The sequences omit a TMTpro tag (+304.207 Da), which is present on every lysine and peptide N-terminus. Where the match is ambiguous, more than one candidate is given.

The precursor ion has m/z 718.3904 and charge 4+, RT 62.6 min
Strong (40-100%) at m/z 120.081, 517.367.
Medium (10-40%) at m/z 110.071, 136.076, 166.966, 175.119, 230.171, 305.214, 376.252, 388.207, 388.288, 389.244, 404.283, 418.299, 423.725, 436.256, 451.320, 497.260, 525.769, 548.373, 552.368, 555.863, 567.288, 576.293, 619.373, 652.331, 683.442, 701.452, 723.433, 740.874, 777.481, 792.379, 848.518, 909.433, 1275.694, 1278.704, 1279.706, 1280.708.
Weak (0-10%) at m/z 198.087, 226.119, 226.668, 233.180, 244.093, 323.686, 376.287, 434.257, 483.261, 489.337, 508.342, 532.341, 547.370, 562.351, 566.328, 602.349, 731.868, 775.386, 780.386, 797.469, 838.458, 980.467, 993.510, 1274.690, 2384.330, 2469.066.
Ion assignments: 451.320 [y1] | 552.368 [y2] | 777.481 [y4] | 389.244 [y4 2+] | 323.686 [b3 2+] | 388.207 [b4 2+] | 423.725 [b5 2+] | 993.510 [b6] | 497.260 [b6 2+] | 525.769 [b7 2+] | 576.293 [b8 2+] | 740.874 [b11 2+] | 792.379 [b12 2+] | 567.288 [b8-H2O 2+] | 731.868 [b11-H2O 2+] | 110.071 [imm H] | 120.081 [imm F] | 305.214 [intact tag]
First choice: GHFEAFGTLTDCVVVVNPQTK (prob. 99%)
Chemical formula: C117[13C]14H206N28[15N]4O37S
Monoisotopic mass: 2869.5293 Da
Precursor mass error: +1.1 ppm
Explained intensity: 40%
Cleavages seen: 11 of 20
From protein: Heterogeneous nuclear ribonucleoprotein A0 (HNRNPA0, Q13151)
Stretches of unproven order: G1-F3, L9-D11, V13-N17, P18-Q19

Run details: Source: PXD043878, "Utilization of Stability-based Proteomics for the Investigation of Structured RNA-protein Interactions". The sample originates from Homo sapiens. Sample details: strain: LNCaP; material: nuclear lysate. Proteolysis: trypsin. Fragmentation by HCD; spectra measured on Orbitrap Exploris 480.